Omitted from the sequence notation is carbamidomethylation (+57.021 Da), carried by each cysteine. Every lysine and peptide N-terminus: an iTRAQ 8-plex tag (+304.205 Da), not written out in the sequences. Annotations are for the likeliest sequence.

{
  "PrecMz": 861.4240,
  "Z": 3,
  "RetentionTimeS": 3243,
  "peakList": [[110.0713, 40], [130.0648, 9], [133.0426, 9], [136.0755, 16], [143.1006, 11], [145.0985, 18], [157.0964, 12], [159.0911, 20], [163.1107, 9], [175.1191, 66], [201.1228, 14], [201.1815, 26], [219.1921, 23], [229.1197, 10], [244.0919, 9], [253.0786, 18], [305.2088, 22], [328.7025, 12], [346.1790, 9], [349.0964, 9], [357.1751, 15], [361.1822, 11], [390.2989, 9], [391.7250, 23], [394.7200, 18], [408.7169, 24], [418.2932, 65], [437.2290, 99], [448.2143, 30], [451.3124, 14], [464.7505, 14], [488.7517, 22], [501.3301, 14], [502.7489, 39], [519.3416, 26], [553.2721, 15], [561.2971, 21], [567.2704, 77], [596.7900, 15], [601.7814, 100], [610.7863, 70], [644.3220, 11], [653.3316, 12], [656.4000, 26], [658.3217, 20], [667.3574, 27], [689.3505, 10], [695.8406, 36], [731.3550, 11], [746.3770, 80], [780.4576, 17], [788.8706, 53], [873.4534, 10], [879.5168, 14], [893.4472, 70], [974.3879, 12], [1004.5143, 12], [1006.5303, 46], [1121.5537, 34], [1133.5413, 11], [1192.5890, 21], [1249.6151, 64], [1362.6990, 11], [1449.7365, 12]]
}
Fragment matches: 110.0713 immonium H; 133.0426 immonium C(cam); 175.1191 y1; 201.1228 SL internal; 229.1197 DL internal; 244.0919 GAD internal; 305.2088 tag ion; 328.7025 b3(2+); 349.0964 CGM internal; 357.1751 LGAD internal; 361.1822 y3; 390.2989 a1; 408.7169 b4(2+); 418.2932 b1; 437.2290 b5(2+); 448.2143 y4; 501.3301 b2-H2O; 502.7489 b6(2+); 519.3416 b2; 561.2971 y5; 567.2704 b7(2+); 596.7900 y11(2+); 601.7814 b8-H2O(2+); 610.7863 b8(2+); 656.4000 b3; 658.3217 b9-H2O(2+); 689.3505 y6; 695.8406 b10(2+); 731.3550 b11(2+); 746.3770 y7; 788.8706 b12(2+); 873.4534 b5; 893.4472 y8; 1006.5303 y9; 1121.5537 y10; 1133.5413 b7; 1192.5890 y11; 1249.6151 y12; 1362.6990 y13; 1449.7365 y14
Top candidate: ITHCGMESLGADLFGQLSADR - 99%
Precursor error: -2.7 ppm; Explained intensity: 78%; Protein: Oplophorus-luciferin 2-monooxygenase non-catalytic subunit (C7M84_008982, A0A3R7PP05); Species: Penaeus vannamei; Neutral mass: 2581.250 Da; Order not fixed by the main ion series: A19-D20

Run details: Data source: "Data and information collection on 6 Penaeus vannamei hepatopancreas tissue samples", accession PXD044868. The material is from Penaeus vannamei. Enzymatic digestion was performed using trypsin. Instrument: Q Exactive HF.